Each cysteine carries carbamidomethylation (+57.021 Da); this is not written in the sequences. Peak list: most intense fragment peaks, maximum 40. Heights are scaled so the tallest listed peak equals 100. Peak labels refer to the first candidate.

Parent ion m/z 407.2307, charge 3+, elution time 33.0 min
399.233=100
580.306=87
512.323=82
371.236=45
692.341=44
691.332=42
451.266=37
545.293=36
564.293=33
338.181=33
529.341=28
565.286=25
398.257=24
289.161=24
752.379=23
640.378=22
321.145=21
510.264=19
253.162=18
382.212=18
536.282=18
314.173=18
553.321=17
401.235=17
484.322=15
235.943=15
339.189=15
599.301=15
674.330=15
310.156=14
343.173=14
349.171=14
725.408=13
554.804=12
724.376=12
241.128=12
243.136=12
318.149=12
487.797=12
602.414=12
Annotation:
- 338.181: y2
- 451.266: y3
- 580.306: y4
- 399.233: b3
- 512.323: b4
- 640.378: b5
- 691.332: y5-NH3
- 545.293: y8-NH3²⁺
- 253.162: b2-NH3
- 382.212: b3-NH3
- 371.236: a3
- 484.322: a4
Best candidate: IREIQEIYR (confidence 99%)
Mods: none
Theoretical neutral mass: 1218.6721 Da
Share of listed intensity explained: 51%
Cleavages seen: 5 of 8
Measured neutral mass: 1218.670 Da

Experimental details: The sample was sourced from Flavobacterium johnsoniae. Sample conditions: medium: CYE medium. The enzyme used for digestion was trypsin. Recorded on timsTOF Pro.